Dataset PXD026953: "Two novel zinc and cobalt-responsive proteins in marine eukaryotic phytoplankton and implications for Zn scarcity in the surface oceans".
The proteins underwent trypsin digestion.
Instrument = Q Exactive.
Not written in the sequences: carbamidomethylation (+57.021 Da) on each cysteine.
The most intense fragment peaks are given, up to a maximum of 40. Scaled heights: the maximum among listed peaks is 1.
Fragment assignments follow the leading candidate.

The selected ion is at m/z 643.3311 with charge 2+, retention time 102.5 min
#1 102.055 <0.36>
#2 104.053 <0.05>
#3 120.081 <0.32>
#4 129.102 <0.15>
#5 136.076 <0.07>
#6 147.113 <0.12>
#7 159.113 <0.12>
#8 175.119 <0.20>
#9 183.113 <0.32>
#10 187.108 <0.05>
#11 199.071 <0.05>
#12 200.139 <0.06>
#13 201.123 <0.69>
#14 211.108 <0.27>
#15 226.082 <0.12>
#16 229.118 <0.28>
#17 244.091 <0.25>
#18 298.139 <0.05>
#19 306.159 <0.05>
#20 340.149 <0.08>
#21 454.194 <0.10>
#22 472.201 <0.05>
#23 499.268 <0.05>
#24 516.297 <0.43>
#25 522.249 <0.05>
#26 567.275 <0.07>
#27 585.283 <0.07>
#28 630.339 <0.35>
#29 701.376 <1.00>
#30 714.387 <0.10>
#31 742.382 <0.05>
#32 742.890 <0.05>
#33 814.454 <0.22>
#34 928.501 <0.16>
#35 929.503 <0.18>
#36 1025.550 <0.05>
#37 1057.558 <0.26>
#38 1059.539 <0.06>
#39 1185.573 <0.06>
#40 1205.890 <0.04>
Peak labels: 175.119 [y1 +R] | 306.159 [y2 +M] | 516.297 [y4 +PI] | 630.339 [y5 +N] | 701.376 [y6 +A] | 814.454 [y7 +I] | 928.501 [y8 +N] | 1057.558 [y9 +E] | 229.118 [b2 +EV] | 472.201 [b4 +EN] | 585.283 [b5 +I] | 499.268 [y4-NH3] | 211.108 [b2-H2O] | 340.149 [b3-H2O] | 454.194 [b4-H2O] | 567.275 [b5-H2O] | 102.055 [a1] | 201.123 [a2] | 226.082 [EN-H2O internal] | 244.091 [EN internal] | 104.053 [imm. M] | 929.503 [y8 M+1]
Likeliest peptide: EVENIANPIMR, 99%
Mods: none
Formula: C54H92N16O18S
Cleavages seen: 8 of 10
Neutral mass: 1284.648 Da
Residues whose order the peaks leave open: E1-V2, P8-I9